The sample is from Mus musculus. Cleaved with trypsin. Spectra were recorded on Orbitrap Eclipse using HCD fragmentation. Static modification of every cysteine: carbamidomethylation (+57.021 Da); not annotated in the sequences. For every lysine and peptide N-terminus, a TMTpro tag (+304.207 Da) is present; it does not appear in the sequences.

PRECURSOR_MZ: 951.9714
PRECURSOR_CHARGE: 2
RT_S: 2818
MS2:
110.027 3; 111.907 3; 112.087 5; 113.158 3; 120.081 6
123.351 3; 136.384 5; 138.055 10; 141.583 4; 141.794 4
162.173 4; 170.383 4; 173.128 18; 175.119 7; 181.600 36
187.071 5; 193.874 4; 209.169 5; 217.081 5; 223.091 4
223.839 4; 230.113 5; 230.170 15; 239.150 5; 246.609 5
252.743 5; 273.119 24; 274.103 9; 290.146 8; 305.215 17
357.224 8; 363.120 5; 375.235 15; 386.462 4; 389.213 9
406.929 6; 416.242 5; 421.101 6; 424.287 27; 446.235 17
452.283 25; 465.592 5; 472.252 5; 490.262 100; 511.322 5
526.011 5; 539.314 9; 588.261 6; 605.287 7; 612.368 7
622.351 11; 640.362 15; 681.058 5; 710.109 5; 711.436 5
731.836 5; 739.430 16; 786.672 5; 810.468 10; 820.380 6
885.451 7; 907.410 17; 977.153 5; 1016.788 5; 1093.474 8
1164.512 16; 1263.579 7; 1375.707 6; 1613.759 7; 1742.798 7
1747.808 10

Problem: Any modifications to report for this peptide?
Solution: No, none.

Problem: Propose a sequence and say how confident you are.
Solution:
  FSTVAGESGSADTVRD (firm, 99%)

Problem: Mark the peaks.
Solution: y2 290.146, y3 389.213, y4 490.262, y5 605.287, y8 820.380, y9 907.410, y11 1093.474, y12 1164.512, y13 1263.579, b1 452.283, b2 539.314, b3 640.362, b4 739.430, b5 810.468, b15(2+) 885.451, y2-NH3 273.119, y4-H2O 472.252, y5-NH3 588.261, b3-H2O 622.351, a1 424.287, a2 511.322, a3 612.368, a4 711.436, internal-GE 187.071, internal-ES 217.081, internal-GES 274.103, internal-TVR 357.224, imm(R-NH3) 112.087, imm(F) 120.081, intact tag 305.215

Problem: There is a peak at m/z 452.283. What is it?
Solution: m/z 452.283 is identified as b1, representing the first residue (F), charge 1+.

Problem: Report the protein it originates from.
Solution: Catalase (CAT, P00432, Bos taurus), residues 113 to 128; the same sequence is also encoded elsewhere (other genes: 1).